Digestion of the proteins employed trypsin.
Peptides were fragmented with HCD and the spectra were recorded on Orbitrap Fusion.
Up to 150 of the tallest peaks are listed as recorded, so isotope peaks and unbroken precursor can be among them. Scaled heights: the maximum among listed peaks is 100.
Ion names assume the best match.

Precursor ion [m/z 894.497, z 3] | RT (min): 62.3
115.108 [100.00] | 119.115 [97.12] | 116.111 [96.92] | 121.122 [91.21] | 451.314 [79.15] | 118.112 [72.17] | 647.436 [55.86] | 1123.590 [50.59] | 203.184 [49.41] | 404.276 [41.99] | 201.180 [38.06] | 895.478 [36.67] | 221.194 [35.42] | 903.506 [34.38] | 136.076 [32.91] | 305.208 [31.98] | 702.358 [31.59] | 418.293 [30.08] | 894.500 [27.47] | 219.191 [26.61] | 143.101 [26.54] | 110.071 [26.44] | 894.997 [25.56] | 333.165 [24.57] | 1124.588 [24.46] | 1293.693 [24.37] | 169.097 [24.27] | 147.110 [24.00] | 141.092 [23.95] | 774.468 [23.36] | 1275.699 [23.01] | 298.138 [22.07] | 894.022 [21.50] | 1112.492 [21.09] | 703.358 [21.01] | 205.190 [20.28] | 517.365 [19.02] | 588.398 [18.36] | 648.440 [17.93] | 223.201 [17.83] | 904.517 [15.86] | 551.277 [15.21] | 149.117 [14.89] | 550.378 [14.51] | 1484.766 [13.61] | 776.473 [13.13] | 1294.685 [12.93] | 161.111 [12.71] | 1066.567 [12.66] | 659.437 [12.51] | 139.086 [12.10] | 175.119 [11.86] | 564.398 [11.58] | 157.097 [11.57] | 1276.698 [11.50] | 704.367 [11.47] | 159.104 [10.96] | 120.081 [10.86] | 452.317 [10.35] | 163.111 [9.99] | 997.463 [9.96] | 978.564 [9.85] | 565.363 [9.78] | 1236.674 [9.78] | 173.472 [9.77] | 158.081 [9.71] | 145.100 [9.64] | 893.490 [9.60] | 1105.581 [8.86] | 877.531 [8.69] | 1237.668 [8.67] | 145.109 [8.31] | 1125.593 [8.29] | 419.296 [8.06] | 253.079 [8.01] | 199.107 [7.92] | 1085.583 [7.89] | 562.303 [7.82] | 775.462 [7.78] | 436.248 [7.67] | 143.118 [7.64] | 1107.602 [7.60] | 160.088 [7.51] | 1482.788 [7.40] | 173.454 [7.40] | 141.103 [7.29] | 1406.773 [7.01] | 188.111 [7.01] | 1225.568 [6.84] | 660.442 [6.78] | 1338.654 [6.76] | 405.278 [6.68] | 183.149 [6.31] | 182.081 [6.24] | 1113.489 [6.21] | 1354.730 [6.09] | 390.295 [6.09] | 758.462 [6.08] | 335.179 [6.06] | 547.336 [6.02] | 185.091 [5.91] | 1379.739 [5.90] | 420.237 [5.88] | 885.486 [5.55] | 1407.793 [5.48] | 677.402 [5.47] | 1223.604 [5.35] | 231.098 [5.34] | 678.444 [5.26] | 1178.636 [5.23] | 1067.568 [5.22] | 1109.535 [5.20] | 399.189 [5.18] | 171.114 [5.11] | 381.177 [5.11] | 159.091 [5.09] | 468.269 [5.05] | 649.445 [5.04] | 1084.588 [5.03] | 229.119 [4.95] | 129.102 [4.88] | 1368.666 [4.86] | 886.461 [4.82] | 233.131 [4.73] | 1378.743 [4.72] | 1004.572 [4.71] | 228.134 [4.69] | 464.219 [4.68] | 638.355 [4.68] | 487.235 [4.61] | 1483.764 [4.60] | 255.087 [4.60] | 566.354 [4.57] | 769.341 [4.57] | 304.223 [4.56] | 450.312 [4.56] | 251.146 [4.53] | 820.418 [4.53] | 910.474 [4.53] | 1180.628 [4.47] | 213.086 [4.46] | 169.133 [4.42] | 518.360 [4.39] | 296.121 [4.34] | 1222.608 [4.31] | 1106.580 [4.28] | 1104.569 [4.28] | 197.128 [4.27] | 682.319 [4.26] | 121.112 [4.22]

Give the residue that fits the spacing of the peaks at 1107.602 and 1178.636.
The two peaks differ by 71.034; this matches alanine (A), residue mass 71.037.

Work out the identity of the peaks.
y1+	451.314
y2+	550.378
y3+	647.436
y4+	776.473
y5+	877.531
y6+	978.564
y7+	1107.602
y8+	1178.636
y9+	1275.699
y9++	638.355
b1+	404.276
b2+	517.365
b3+	588.398
b4+	659.437
b5+	774.468
b6+	903.506
b7+	1066.567
b8+	1123.590
b9+	1236.674
b10+	1293.693
b11+	1406.773
y4-H2O+	758.462
b6-H2O+	885.486
b6-NH3+	886.461
b8-H2O+	1105.581
parent+++	894.500
internal GIG	228.134
internal PAE	298.138
imm(Y)	136.076
reporter	115.108
reporter	116.111
reporter	118.112
reporter	119.115
reporter	121.112
reporter	121.122
b1+ M+1	405.278
y1+ M+1	452.317
y3+ M+1	648.440
y3+ M+2	649.445
b4+ M+1	660.442
b6+ M+1	904.517
b7+ M+1	1067.568
b8-H2O+ M+1	1106.580
b8+ M+1	1124.588
b8+ M+2	1125.593
b9+ M+1	1237.668
y9+ M+1	1276.698
b10+ M+1	1294.685

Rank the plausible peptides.
[iTRAQ8plex]-VLAAN[Deamidated]EYGIGLPAETTEPVK[iTRAQ8plex], probability 99%